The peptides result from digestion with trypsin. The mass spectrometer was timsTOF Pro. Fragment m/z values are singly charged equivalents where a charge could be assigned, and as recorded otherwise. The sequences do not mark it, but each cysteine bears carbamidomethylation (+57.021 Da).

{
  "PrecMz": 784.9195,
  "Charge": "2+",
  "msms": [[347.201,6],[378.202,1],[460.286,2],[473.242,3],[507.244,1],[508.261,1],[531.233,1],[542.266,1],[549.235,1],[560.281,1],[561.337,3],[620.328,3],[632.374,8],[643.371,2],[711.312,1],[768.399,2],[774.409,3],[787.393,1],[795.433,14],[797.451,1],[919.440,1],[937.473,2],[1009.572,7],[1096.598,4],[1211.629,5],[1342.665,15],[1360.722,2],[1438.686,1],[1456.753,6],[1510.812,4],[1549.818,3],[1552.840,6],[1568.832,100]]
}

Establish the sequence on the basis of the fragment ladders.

The neutral mass of the precursor (m/z 784.9195, 2+) is 1567.824 Da.

Beginning at water plus a proton (19.018), read the y ions from the C-terminus:
y? 347.201: +328.183 = an unread stretch
y? 460.286: +113.085 = L/I
y? 561.337: +101.051 = T
y? 632.374: +71.037 = A
y? 795.433: +163.059 = Y
y? 1009.572: +214.139 = a gap consistent with L/I + T
y? 1096.598: +87.026 = S
y? 1211.629: +115.031 = D
y? 1342.665: +131.036 = M
Spacing between the final y ion and MH+: 226.17 = a gap consistent with L/I + L/I

b series | from N-terminus | start H+ (1.007):
b? 473.242: +472.235 = an unread stretch
b? 560.281: +87.039 = S
b? 774.409: +214.128 = a gap consistent with L/I + T
b? 937.473: +163.064 = Y

Together the steps give {226.17}MDS{214.128}YATL{328.183}, with each open stretch written as its mass. I and L are not distinguished.

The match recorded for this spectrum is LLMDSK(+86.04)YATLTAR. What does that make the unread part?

LL weighs 226.168, for the gap of 226.17.
K(+86.04) weighs 214.132, for the gap of 214.128.
TAR weighs 328.186, for the gap of 328.183.
Peptide mass: 1567.828 Da (calculated).

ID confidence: fairly high, 90%
Peaks accounted for:
m/z 347.201: y3
m/z 460.286: y4
m/z 561.337: y5
m/z 632.374: y6
m/z 795.433: y7
m/z 1009.572: y8
m/z 1096.598: y9
m/z 1211.629: y10
m/z 1342.665: y11
m/z 473.242: b4
m/z 560.281: b5
m/z 774.409: b6
m/z 937.473: b7
m/z 542.266: b5-H2O
m/z 1568.832: precursor